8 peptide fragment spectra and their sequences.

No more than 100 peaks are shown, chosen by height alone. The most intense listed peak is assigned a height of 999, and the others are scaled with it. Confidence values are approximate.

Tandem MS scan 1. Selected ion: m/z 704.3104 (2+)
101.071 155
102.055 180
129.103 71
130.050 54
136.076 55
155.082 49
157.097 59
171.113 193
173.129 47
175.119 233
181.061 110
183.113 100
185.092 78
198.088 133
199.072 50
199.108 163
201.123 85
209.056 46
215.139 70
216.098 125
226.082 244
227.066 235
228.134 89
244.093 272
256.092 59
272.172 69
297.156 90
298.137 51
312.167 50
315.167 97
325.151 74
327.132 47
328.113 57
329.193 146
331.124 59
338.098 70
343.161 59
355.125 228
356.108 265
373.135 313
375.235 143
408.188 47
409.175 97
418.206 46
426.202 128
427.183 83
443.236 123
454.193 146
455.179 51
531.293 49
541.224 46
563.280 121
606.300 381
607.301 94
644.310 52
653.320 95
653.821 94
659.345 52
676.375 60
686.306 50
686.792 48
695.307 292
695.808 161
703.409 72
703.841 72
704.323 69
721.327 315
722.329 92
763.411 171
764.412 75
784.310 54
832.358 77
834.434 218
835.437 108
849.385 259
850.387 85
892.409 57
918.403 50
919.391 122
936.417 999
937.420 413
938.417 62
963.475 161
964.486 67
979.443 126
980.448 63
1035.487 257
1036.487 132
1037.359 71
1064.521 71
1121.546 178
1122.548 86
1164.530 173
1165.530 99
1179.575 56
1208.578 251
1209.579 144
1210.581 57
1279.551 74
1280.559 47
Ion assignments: y(1)+ = 175.119, y(2)+ = 272.172, y(3)+ = 329.193, y(4)+ = 443.236, y(5)+ = 606.300, y(6)+ = 721.327, y(7)+ = 849.385, y(8)+ = 936.417, y(9)+ = 1035.487, y(10)+ = 1164.530, y(11)+ = 1279.551, b(2)+ = 244.093, b(3)+ = 373.135, y(3)-NH3+ = 312.167, y(7)-NH3+ = 832.358, y(8)-H2O+ = 918.403, y(8)-NH3+ = 919.391, b(2)-H2O+ = 226.082, b(2)-NH3+ = 227.066, b(3)-H2O+ = 355.125, b(3)-NH3+ = 356.108, b(4)-H2O+ = 454.193, b(4)-NH3+ = 455.179, b(5)-H2O+ = 541.224, b(7)-H2O+ = 784.310, a(1)+ = 101.071, a(2)+ = 216.098, precursor-H2O++ = 695.307, int GP = 155.082, int VSQ-H2O = 297.156, int VSQ = 315.167, int SQD = 331.124, Imm-E = 102.055, Imm-Y = 136.076, y(5)+ iso1 = 607.301, precursor-H2O++ iso1 = 695.808, y(6)+ iso1 = 722.329, y(7)+ iso1 = 850.387, y(8)+ iso1 = 937.420, y(8)+ iso2 = 938.417, y(9)+ iso1 = 1036.487, y(10)+ iso1 = 1165.530, y(11)+ iso1 = 1280.559
Candidates, best first: {"QDEVSQDYNGPR": "99%"}
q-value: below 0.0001

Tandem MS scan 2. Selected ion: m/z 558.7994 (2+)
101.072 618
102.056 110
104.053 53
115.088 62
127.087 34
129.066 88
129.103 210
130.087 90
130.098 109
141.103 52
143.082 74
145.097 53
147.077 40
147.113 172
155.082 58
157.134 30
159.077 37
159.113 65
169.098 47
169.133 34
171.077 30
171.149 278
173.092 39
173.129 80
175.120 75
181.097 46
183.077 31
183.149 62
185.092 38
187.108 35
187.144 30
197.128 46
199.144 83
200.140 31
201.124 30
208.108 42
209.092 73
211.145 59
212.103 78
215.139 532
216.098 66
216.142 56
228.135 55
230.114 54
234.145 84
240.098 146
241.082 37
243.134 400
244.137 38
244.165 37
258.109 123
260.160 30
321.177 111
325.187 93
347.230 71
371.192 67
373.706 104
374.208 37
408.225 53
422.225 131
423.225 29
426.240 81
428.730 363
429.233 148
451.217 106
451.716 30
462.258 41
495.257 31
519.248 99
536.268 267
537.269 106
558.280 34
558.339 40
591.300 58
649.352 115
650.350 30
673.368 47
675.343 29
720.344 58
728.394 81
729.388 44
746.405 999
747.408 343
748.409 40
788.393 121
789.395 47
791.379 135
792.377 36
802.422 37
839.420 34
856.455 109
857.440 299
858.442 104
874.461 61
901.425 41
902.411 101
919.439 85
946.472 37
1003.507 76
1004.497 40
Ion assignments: y(1)+ = 147.113, y(2)+ = 234.145, y(3)+ = 321.177, y(4)+ = 422.225, y(5)+ = 536.268, y(6)+ = 649.352, y(7)+ = 746.405, y(7)++ = 373.706, y(8)+ = 874.461, y(9)+ = 1003.507, b(2)+ = 243.134, b(3)+ = 371.192, y(1)-H2O+ = 129.103, y(1)-NH3+ = 130.087, y(7)-H2O+ = 728.394, y(8)-H2O+ = 856.455, y(8)-NH3+ = 857.440, y(8)-H2O++ = 428.730, b(4)-NH3+ = 451.217, a(2)+ = 215.139, int PL-CO = 183.149, int LN-CO = 200.140, int PL = 211.145, int NT = 216.098, int LN = 228.135, int EQ-CO = 230.114, int EQ-H2O = 240.098, int EQ = 258.109, int PLN = 325.187, Imm-Q = 101.072, Imm-E = 102.056, a(2)+ iso1 = 216.142, b(2)+ iso1 = 244.137, y(7)++ iso1 = 374.208, y(4)+ iso1 = 423.225, y(8)-H2O++ iso1 = 429.233, y(5)+ iso1 = 537.269, y(6)+ iso1 = 650.350, y(7)+ iso1 = 747.408, y(7)+ iso2 = 748.409, y(8)-NH3+ iso1 = 858.442
Candidates, best first: {"IEQPLNTSSK": "99%"}
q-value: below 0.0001

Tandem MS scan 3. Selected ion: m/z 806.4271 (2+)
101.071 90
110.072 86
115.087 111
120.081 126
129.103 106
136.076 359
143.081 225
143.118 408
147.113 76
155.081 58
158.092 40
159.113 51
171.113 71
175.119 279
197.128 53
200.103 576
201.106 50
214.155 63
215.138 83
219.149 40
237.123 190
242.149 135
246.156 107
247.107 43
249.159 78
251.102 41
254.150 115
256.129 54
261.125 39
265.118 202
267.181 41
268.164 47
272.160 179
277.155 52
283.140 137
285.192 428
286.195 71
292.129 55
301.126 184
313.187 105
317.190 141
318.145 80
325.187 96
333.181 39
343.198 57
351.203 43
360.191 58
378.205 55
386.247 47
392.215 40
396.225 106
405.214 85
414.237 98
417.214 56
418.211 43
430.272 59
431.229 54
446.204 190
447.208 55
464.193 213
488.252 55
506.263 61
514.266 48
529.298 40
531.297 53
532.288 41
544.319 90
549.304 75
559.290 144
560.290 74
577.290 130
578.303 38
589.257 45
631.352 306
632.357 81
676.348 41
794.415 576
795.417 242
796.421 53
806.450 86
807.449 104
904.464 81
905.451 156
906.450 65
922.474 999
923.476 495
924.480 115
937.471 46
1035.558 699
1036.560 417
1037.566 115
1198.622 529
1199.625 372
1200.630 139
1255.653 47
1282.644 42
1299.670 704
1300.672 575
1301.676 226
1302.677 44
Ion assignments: y(1)+ = 175.119, y(2)+ = 246.156, y(3)+ = 317.190, y(4)+ = 430.272, y(5)+ = 544.319, y(6)+ = 631.352, y(7)+ = 794.415, y(8)+ = 922.474, y(9)+ = 1035.558, y(10)+ = 1198.622, y(11)+ = 1299.670, b(2)+ = 143.081, b(3)+ = 200.103, b(4)+ = 313.187, b(5)+ = 414.237, y(1)-NH3+ = 158.092, y(8)-H2O+ = 904.464, y(8)-NH3+ = 905.451, y(11)-NH3+ = 1282.644, b(5)-H2O+ = 396.225, b(6)-H2O+ = 559.290, a(2)+ = 115.087, a(4)+ = 285.192, int GI-CO = 143.118, int GI = 171.113, int IT-H2O = 197.128, int IQ-CO = 214.155, int IT = 215.138, int TY-CO = 237.123, int IQ = 242.149, int TY-H2O = 247.107, int YI-CO = 249.159, int YS = 251.102, int GIT-H2O = 254.150, int TY = 265.118, int GIT = 272.160, int YI = 277.155, int QY = 292.129, int AGIT = 343.198, int ITY-H2O = 360.191, int ITY = 378.205, int YIQ = 405.214, int TYIQ = 506.263, Imm-Q = 101.071, Imm-Y = 136.076, b(3)+ iso1 = 201.106, a(4)+ iso1 = 286.195, b(6)-H2O+ iso1 = 560.290, y(6)+ iso1 = 632.357, y(7)+ iso1 = 795.417, y(7)+ iso2 = 796.421, y(8)-NH3+ iso1 = 906.450, y(8)+ iso1 = 923.476, y(8)+ iso2 = 924.480, y(9)+ iso1 = 1036.560, y(9)+ iso2 = 1037.566, y(10)+ iso1 = 1199.625, y(10)+ iso2 = 1200.630, y(11)+ iso1 = 1300.672, y(11)+ iso2 = 1301.676, y(11)+ iso3 = 1302.677
Candidates, best first: {"AAGITYIQYSNIAAR": "99%"}
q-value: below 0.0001

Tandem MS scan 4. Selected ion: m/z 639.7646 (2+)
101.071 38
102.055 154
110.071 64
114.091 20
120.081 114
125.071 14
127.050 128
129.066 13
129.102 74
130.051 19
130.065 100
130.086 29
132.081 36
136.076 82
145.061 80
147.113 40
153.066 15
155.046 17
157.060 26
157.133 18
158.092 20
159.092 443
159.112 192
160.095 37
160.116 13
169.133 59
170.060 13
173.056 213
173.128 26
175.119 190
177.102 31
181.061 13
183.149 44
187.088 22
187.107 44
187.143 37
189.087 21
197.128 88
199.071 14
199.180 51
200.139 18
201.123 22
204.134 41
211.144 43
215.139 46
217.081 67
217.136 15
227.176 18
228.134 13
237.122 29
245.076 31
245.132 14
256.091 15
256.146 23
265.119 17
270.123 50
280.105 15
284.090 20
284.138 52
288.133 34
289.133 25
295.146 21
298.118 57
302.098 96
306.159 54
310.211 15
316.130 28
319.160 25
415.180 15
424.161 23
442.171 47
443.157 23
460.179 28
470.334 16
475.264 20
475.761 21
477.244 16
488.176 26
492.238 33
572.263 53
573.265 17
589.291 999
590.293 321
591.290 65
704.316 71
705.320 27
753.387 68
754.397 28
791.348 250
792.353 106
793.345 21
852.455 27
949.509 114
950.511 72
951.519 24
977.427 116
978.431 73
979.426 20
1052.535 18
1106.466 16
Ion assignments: y(1)+ = 175.119, y(2)+ = 306.159, y(3)+ = 492.238, y(4)+ = 589.291, y(5)+ = 704.316, y(6)+ = 791.348, y(7)+ = 977.427, y(8)+ = 1106.466, b(2)+ = 173.056, b(3)+ = 302.098, b(4)+ = 488.176, y(1)-NH3+ = 158.092, y(2)-NH3+ = 289.133, y(4)-NH3+ = 572.263, b(2)-H2O+ = 155.046, b(3)-H2O+ = 284.090, a(2)+ = 145.061, a(4)+ = 460.179, int DE-CO = 217.081, int DE = 245.076, int PW-CO = 256.146, int PW = 284.138, int EW-CO = 288.133, int EW-H2O = 298.118, int EW = 316.130, int PWM = 415.180, Imm-E = 102.055, Imm-W = 159.092, Imm-W iso1 = 160.095, y(4)-NH3+ iso1 = 573.265, y(4)+ iso1 = 590.293, y(5)+ iso1 = 705.320, y(6)+ iso1 = 792.353, y(7)+ iso1 = 978.431, y(7)+ iso2 = 979.426
Candidates, best first: {"GDEWSDPWMR": "99%"}
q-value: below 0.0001

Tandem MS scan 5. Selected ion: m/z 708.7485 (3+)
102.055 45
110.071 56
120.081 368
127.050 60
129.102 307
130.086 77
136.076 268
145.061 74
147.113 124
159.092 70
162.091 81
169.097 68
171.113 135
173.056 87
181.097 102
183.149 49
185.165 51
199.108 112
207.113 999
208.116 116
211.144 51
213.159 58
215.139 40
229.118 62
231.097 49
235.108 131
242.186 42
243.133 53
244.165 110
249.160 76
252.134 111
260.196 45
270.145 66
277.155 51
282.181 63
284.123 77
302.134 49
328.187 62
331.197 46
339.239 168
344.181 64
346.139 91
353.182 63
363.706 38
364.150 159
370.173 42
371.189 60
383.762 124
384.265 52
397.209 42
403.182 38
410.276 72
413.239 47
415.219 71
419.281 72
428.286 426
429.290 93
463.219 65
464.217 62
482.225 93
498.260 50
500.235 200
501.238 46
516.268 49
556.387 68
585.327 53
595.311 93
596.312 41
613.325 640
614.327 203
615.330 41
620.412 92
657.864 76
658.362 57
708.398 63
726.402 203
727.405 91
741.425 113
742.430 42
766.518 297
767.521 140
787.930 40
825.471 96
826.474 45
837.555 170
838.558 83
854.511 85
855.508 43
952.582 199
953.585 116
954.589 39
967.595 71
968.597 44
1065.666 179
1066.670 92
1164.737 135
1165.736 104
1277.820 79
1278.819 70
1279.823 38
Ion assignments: y(1)+ = 147.113, y(2)+ = 260.196, y(4)+ = 428.286, y(7)+ = 766.518, y(7)++ = 383.762, y(8)+ = 837.555, y(8)++ = 419.281, y(9)+ = 952.582, y(10)+ = 1065.666, y(11)+ = 1164.737, y(12)+ = 1277.820, b(2)+ = 235.108, y(1)-H2O+ = 129.102, y(1)-NH3+ = 130.086, y(2)-H2O+ = 242.186, y(4)-H2O+ = 410.276, a(2)+ = 207.113, int PTA-H2O = 252.134, int PTA = 270.145, int APL = 282.181, int DAP = 284.123, int ATE = 302.134, int VLD = 328.187, int PLK = 339.239, int TEI = 344.181, int PTAT = 371.189, int LDAP = 397.209, int TATE = 403.182, int ATEI = 415.219, int PTATE = 500.235, int PLKPAI = 620.412, Imm-E = 102.055, Imm-F = 120.081, a(2)+ iso1 = 208.116, y(7)++ iso1 = 384.265, y(4)+ iso1 = 429.290, int PTATE iso1 = 501.238, y(7)+ iso1 = 767.521, y(8)+ iso1 = 838.558, y(9)+ iso1 = 953.585, y(9)+ iso2 = 954.589, y(10)+ iso1 = 1066.670, y(11)+ iso1 = 1165.736, y(12)+ iso1 = 1278.819, y(12)+ iso2 = 1279.823
Candidates, best first: {"SFPTATEIIVLDAPLKPAIK": "99%"}
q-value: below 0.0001

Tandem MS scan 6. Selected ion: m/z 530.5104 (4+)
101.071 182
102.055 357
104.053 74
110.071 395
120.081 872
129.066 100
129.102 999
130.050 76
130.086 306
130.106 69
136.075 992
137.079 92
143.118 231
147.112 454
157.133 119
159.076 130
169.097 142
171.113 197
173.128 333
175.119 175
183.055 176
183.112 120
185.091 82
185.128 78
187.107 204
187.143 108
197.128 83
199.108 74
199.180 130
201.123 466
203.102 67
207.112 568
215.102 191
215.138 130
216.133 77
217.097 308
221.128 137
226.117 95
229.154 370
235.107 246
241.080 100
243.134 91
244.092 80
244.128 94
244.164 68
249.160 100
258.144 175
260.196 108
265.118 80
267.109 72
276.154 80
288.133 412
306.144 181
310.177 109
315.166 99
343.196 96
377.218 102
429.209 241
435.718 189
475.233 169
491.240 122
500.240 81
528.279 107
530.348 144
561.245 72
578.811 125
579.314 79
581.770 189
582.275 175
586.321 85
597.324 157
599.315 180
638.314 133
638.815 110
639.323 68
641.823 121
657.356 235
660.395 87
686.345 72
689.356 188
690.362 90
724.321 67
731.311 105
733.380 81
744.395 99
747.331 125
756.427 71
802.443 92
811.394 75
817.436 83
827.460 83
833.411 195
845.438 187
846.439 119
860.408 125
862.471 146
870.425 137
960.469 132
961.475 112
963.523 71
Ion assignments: y(1)+ = 147.112, y(2)+ = 276.154, y(6)+ = 733.380, y(7)+ = 870.425, y(7)++ = 435.718, y(8)++ = 500.240, y(9)++ = 581.770, y(10)++ = 638.314, b(2)+ = 216.133, b(6)+ = 731.311, y(1)-H2O+ = 129.102, y(1)-NH3+ = 130.086, y(2)-H2O+ = 258.144, y(8)-H2O++ = 491.240, y(11)-NH3++ = 686.345, b(2)-NH3+ = 199.108, Imm-Q = 101.071, Imm-E = 102.055, Imm-H = 110.071, Imm-Y = 136.075, y(1)-H2O+ iso1 = 130.106, Imm-Y iso1 = 137.079, y(9)++ iso1 = 582.275, y(10)++ iso1 = 638.815
Candidates, best first: {"SKEEQELIYEHQESLEK": "99%"}
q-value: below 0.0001

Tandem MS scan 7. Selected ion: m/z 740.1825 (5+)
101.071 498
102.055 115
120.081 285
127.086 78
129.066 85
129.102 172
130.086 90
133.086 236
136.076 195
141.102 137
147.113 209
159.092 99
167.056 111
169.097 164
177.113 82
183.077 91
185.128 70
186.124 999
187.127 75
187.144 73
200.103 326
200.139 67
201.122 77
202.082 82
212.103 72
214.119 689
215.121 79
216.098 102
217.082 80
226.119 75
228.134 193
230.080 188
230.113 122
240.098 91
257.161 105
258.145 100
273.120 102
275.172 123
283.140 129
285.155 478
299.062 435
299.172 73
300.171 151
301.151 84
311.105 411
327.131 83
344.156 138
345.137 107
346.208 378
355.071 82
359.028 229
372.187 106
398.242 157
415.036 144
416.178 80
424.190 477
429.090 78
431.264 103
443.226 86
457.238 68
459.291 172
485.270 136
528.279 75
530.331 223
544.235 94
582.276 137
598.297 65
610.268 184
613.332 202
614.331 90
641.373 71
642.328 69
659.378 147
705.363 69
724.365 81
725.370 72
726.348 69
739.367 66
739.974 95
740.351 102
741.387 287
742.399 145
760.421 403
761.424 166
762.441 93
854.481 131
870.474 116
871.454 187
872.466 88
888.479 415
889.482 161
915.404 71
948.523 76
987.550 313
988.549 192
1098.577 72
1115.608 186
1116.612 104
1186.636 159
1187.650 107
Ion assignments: y(1)+ = 147.113, y(2)+ = 275.172, y(3)+ = 346.208, y(4)+ = 459.291, y(5)+ = 530.331, y(6)+ = 659.378, y(7)+ = 760.421, y(8)+ = 888.479, y(9)+ = 987.550, y(10)+ = 1115.608, y(11)+ = 1186.636, b(2)+ = 214.119, b(3)+ = 285.155, b(4)+ = 398.242, b(5)+ = 485.270, b(6)+ = 613.332, b(8)+ = 854.481, y(1)-H2O+ = 129.102, y(1)-NH3+ = 130.086, y(2)-NH3+ = 258.145, y(8)-H2O+ = 870.474, y(8)-NH3+ = 871.454, y(10)-NH3+ = 1098.577, b(7)-NH3+ = 724.365, a(2)+ = 186.124, a(3)+ = 257.161, int AL = 185.128, int QA = 200.103, int VQ-CO = 200.139, int LS = 201.122, int NS = 202.082, int TQ-H2O = 212.103, int SQ = 216.098, int SE = 217.082, int VQ = 228.134, int TQ = 230.113, int ANS = 273.120, int TQA-H2O = 283.140, int AVQ = 299.172, int TQA = 301.151, int SQQ = 344.156, int TQAA = 372.187, int AQSE = 416.178, int LSQQ = 457.238, Imm-Q = 101.071, Imm-E = 102.055, a(2)+ iso1 = 187.127, b(2)+ iso1 = 215.121, b(6)+ iso1 = 614.331, b(7)-NH3+ iso1 = 725.370, y(7)+ iso1 = 761.424, y(8)+ iso1 = 889.482, y(9)+ iso1 = 988.549, y(10)+ iso1 = 1116.612, y(11)+ iso1 = 1187.650
Candidates, best first: {"NVALSQQLTQAANSAVQATAAQSEQAQVQTEALAQK": "90%"}
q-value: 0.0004

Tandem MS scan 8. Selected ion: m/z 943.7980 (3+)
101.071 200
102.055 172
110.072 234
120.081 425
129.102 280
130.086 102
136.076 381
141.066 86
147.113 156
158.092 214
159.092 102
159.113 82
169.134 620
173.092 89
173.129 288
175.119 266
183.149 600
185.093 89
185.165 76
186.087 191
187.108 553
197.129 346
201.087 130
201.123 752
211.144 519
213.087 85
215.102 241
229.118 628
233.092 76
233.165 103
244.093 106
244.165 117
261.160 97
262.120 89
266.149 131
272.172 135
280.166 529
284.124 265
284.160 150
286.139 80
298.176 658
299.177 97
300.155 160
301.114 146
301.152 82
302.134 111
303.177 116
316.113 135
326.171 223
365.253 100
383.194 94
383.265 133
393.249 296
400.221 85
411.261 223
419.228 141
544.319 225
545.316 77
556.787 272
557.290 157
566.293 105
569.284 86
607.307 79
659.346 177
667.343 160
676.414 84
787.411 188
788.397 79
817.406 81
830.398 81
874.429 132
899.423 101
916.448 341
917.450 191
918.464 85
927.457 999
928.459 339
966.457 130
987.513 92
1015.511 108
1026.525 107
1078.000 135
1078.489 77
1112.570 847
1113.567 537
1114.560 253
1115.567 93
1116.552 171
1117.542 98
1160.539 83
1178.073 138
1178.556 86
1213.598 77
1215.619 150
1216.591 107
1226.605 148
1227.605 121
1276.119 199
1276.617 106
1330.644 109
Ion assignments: y(1)+ = 175.119, y(5)+ = 544.319, y(6)+ = 659.346, y(7)+ = 787.411, y(8)+ = 916.448, y(9)+ = 1015.511, y(10)+ = 1112.570, y(10)++ = 556.787, y(11)++ = 607.307, b(2)+ = 215.102, b(3)+ = 302.134, b(9)+ = 966.457, b(11)+ = 1226.605, y(1)-NH3+ = 158.092, y(8)-NH3+ = 899.423, b(3)-H2O+ = 284.124, b(4)-H2O+ = 383.194, a(2)+ = 187.108, int TPV-H2O = 280.166, int VEG = 286.139, int TPV = 298.176, int GEL = 300.155, int DAN = 301.114, int EGE = 316.113, int PVE = 326.171, Imm-Q = 101.071, Imm-E = 102.055, Imm-H = 110.072, Imm-F = 120.081, int TPV iso1 = 299.177, y(10)++ iso1 = 557.290, y(8)+ iso1 = 917.450, y(10)+ iso1 = 1113.567, b(11)+ iso1 = 1227.605
Candidates, best first: {"DVSVEGELHFIFNETPVEQDANLAR": "99%"}
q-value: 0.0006

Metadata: The sample was sourced from Drosophila melanogaster. Protein cleavage by trypsin. Precursors were fragmented using HCD; instrument: Q Exactive.